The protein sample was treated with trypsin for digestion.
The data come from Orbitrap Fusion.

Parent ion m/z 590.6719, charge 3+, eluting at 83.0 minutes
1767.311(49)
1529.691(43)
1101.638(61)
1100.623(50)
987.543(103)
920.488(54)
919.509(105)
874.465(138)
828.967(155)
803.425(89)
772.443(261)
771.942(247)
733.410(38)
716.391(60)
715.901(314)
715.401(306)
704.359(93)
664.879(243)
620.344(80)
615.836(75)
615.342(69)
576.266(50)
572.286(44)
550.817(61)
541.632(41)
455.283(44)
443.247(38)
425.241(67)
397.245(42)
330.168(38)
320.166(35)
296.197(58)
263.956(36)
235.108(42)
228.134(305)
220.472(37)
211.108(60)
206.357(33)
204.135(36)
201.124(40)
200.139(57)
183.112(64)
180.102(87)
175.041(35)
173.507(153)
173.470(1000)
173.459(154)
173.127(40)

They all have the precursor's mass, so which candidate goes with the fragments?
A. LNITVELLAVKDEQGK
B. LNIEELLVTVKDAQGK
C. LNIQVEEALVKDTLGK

The peptide is LNITVELLAVKDEQGK (A).

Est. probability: 99%
What each peak is:
- 204.135: y2 +GK
- 576.266: y5 +DEQ
- 704.359: y6 +K
- 803.425: y7 +V
- 874.465: y8 +A
- 987.543: y9 +L
- 1100.623: y10 +L
- 550.817: y10^2+
- 615.342: y11^2+ +E
- 664.879: y12^2+ +V
- 715.401: y13^2+ +T
- 771.942: y14^2+ +I
- 828.967: y15^2+ +N
- 228.134: b2 +LN
- 211.108: b2-NH3
- 425.241: b4-NH3
- 200.139: a2
- 330.168: TVE internal
- 715.901: y13^2+ M+1
- 772.443: y14^2+ M+1